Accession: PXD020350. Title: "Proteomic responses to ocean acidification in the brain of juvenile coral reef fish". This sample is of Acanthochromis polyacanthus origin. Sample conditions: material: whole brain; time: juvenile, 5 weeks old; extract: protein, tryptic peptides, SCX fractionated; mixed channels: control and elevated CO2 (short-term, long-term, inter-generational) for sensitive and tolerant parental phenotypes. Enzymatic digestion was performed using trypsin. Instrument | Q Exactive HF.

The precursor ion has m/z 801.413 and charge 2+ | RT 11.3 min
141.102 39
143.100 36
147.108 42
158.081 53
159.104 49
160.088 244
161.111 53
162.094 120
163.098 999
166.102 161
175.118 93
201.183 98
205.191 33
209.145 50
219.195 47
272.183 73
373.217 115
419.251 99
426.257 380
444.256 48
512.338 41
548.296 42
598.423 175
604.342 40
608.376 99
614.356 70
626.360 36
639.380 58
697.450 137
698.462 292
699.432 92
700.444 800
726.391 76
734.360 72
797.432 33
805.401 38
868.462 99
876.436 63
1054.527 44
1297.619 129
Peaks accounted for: 175.118: y1+, 444.256: y4+, 726.391: y7+, 797.432: y8+, 868.462: y9+, 1054.527: y11+, 419.251: b1+, 548.296: b2+, 734.360: b4+, 805.401: b5+, 876.436: b6+
Peptide matches: {"[iTRAQ8plex]-NEADAAPANPATR": 0.90}
PTMs: an iTRAQ 8-plex tag on the N-terminus
Formula: C59[13C]7H108N21[15N]O24
Monoisotopic mass: 1600.8112 Da
Intensity explained: 13%
Cleavages seen: 7 of 12
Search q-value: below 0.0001
Source protein: non-specific serine/threonine protein kinase (A0A3Q1EIX2)
Residues: 344-356
Protein's organism: Acanthochromis polyacanthus
Order taken from the database: A3-D4, P7-N9, P10-T12